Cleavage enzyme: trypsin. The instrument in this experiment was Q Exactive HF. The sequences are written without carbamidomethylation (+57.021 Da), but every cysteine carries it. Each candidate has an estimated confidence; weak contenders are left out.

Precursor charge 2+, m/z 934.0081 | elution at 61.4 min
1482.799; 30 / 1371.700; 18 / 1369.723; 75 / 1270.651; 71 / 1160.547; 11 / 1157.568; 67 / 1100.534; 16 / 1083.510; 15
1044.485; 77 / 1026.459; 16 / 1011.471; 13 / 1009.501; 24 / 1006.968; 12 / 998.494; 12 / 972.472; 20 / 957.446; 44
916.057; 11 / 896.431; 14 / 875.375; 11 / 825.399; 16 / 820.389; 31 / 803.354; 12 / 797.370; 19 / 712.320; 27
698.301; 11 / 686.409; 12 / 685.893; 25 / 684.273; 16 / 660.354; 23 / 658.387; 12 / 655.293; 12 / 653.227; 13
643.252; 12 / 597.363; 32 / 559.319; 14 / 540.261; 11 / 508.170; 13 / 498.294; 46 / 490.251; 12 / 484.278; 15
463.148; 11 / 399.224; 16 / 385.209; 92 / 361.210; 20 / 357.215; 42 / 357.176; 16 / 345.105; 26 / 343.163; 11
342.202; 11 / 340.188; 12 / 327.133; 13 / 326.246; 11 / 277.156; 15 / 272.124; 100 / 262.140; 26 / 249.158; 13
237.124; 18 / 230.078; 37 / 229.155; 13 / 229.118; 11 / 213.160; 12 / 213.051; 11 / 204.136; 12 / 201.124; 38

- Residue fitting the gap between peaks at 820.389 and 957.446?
  The spacing of 137.057 matches histidine (H), whose residue mass is 137.059.

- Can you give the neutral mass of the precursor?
  1866.002 Da, which is the difference m/z − 1.00728 multiplied by 2.

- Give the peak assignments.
  y2 at 262.14, y3 at 361.21, y4 at 490.25, y6 at 660.35, y7 at 820.39, y8 at 957.45, y9 at 1044.49, y10 at 1157.57, y11 at 1270.65, y12 at 1369.72, y13 at 1482.80, b3 at 272.12, b4 at 385.21, b5 at 498.29, b6 at 597.36, y7-NH3 at 803.35, y9-H2O at 1026.46, a4 at 357.22, int. LS at 201.12, int. IV at 213.16, int. DI at 229.12, int. IIV at 326.25, int. DII at 342.20, int. GLEV at 399.22

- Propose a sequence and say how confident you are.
  GVDIIVLLSHCGLEVDK [firm, 99%]

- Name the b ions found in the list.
  b3, b4, b5 and b6.